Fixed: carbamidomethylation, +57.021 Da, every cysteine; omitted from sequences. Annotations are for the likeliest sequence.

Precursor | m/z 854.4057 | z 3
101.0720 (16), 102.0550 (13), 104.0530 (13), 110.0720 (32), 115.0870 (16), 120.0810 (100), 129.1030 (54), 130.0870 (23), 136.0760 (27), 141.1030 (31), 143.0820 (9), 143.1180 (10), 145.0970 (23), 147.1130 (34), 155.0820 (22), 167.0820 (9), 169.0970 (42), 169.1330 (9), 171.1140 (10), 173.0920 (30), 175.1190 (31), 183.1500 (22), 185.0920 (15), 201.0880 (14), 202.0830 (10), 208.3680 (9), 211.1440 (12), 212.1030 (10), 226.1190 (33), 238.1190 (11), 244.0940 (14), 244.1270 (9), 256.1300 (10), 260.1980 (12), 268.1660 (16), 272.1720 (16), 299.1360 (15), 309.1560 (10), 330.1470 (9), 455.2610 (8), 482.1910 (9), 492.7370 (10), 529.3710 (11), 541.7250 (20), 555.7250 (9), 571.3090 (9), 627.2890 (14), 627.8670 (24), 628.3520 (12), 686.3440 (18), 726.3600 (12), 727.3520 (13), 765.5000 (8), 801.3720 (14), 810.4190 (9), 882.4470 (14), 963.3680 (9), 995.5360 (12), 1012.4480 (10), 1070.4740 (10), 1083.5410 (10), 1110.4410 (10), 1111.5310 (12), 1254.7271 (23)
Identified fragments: 147.11 [y_1 +K]; 260.20 [y_2 +L]; 529.37 [y_5 +GVL]; 765.50 [y_7 +HV]; 1254.73 [y_12]; 627.87 [y_12++]; 143.08 [b_2 +AA]; 129.10 [y_1-H2O]; 130.09 [y_1-NH3]; 212.10 [b_3-H3PO4]; 963.37 [b_10-H3PO4]; 482.19 [b_10-H3PO4++]; 1110.44 [b_11-H3PO4]; 555.73 [b_11-H3PO4++]; 115.09 [a_2]; 226.12 [PGA internal]; 244.09 [EGG internal]; 627.29 [PGATYH internal]; 102.06 [imm E]; 110.07 [imm H]; 120.08 [imm F]; 136.08 [imm Y]
Top candidate: AAS[+79.9663]NARS[+79.9663]EGGFVPGATYHVGVLLK, probability 0.90
Mods: phosphorylation on S3 and phosphorylation on S7 | Monoisotopic mass: 2560.1877 Da | Error: +3.0 ppm | Bond coverage: 6 of 23 | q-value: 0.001 | Taxon: Neurospora crassa | Neutral mass: 2560.195 Da | Stretches of unproven order: S3-V12, P13-Y17, H18-V19, G20-L22

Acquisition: Species: Neurospora crassa. Recorded for this sample: strain: FGSC 2489; genotype: wild type; medium: Vogel's salts, pre-grown on 2% sucrose; treatment: D-glucose; dose: 2 mM; time: 2 minute; extract: IMAC phosphopeptide enrichment. The proteins were cleaved with trypsin. Instrument = Q Exactive.